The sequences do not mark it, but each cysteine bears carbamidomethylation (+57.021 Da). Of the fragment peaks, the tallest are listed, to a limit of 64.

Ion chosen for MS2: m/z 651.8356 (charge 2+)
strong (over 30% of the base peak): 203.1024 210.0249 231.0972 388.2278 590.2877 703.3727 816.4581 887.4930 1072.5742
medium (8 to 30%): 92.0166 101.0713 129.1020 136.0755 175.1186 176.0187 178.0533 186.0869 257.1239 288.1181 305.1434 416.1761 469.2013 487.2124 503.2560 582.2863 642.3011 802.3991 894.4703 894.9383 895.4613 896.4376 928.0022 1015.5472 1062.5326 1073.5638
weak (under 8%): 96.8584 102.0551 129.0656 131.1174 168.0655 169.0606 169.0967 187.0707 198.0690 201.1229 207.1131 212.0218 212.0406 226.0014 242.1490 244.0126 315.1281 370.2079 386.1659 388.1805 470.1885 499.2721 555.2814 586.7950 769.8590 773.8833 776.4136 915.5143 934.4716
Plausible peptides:
1) TEGQALLSDAAAR | 0.99
PTMs: none; Chemical formula: C53H91N17O21; Mass error: -0.7 ppm; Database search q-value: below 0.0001; Measured neutral mass: 1301.657 Da; Residues whose order the peaks leave open: T1-E2
Peak assignments:
- imm. Q, 101.0713
- imm. E, 102.0551
- internal-EG-H2O, 169.0606
- y1, 175.1186
- internal-GQ, 186.0869
- internal-EG, 187.0707
- internal-LS, 201.1229
- a2, 203.1024
- b2, 231.0972
- internal-GQA, 257.1239
- b3, 288.1181
- internal-EGQ, 315.1281
- internal-GQAL, 370.2079
- internal-EGQA, 386.1659
- a4, 388.1805
- y4, 388.2278
- b4, 416.1761
- b5-H2O, 469.2013
- b5-NH3, 470.1885
- b5, 487.2124
- y10-H2O++, 499.2721
- y5, 503.2560
- b6-H2O, 582.2863
- y6, 590.2877
- y7, 703.3727
- y8, 816.4581
- y9, 887.4930
- y10, 1015.5472
- y11, 1072.5742

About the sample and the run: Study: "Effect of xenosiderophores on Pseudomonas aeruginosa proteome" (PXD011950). Species: Pseudomonas aeruginosa PAO1. Sample details: strain: PAO1; material: cell lysate; medium: iron-starvation medium. The protease here was trypsin. Instrument = Q Exactive.